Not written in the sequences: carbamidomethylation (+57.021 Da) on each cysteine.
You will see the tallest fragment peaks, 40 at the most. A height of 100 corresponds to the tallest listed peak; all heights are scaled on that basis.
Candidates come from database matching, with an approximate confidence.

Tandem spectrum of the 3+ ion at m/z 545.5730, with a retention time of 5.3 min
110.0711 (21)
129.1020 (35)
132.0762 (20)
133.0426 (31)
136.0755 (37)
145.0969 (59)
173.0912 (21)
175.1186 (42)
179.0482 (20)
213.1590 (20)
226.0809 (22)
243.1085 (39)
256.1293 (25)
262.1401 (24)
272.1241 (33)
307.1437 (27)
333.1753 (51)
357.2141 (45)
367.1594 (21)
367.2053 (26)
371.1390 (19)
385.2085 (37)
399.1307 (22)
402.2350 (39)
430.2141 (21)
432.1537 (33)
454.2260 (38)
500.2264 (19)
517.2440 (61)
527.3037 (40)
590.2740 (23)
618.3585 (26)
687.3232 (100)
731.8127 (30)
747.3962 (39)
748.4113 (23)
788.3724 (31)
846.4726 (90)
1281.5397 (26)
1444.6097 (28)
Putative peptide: TAYCDVHTPPGCTR (prob. 0.90)
Chemical formula: C67H103N21O23S2
Mass error: -0.3 ppm
Explained intensity: 33%
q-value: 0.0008
Measured neutral mass: 1633.697 Da
Residues the ladder does not order: T1-A2, Y3-H7, P10-T13
Labelled peaks: y6 = 687.3232 | a2 = 145.0969 | y1 = 175.1186 | imm. Y = 136.0755 | y7 = 788.3724 | imm. C(cam) = 133.0426 | y12++ = 731.8127 | y12-H2O = 1444.6097 | y11-H2O = 1281.5397 | y5 = 590.2740 | imm. H = 110.0711 | b2 = 173.0912

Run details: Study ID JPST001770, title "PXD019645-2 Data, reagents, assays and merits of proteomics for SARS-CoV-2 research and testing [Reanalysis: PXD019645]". The peptides result from digestion with trypsin. Mass spectrometer used: Orbitrap Fusion Lumos.